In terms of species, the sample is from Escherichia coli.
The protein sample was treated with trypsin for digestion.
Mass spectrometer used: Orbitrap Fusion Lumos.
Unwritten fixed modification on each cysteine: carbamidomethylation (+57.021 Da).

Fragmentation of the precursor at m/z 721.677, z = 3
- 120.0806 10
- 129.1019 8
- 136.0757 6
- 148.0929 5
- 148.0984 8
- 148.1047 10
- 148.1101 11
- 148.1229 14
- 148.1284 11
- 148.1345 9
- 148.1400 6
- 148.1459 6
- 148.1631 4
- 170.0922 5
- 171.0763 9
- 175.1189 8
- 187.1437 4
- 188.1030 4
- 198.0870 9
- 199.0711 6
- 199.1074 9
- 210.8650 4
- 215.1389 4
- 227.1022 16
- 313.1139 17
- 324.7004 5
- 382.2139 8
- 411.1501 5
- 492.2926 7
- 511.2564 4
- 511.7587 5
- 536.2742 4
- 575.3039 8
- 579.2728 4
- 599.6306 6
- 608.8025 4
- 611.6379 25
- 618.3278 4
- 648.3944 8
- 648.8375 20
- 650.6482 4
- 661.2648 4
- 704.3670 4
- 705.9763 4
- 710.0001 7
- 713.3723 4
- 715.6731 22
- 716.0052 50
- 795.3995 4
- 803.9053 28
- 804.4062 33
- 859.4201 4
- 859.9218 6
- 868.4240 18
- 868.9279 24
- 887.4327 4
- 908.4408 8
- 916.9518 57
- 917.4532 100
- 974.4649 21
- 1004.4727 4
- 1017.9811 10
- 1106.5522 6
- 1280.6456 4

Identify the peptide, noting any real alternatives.
QSDPEYFFKEEDRLFGR
Match probability: 99%

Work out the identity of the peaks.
[(175.1189, "y1"), (492.2926, "y4"), (648.3944, "y5"), (324.7004, "y5++"), (382.2139, "y6++"), (511.2564, "y8++"), (575.3039, "y9++"), (648.8375, "y10++"), (803.9053, "y12++"), (868.4240, "y13++"), (916.9518, "y14++"), (611.6379, "y14+++"), (974.4649, "y15++"), (1017.9811, "y16++"), (1004.4727, "y8-NH3"), (713.3723, "y11-H2O++"), (859.4201, "y13-H2O++"), (908.4408, "y14-NH3++"), (198.0870, "b2-H2O"), (199.0711, "b2-NH3"), (313.1139, "b3-H2O"), (411.1501, "b4-NH3"), (188.1030, "a2"), (715.6731, "prec-H2O+++"), (716.0052, "prec-NH3+++"), (199.1074, "internal PE-CO"), (227.1022, "internal PE"), (120.0806, "F immonium"), (136.0757, "Y immonium"), (804.4062, "y12++ isotope"), (859.9218, "y13-H2O++ isotope"), (868.9279, "y13++ isotope"), (917.4532, "y14++ isotope")]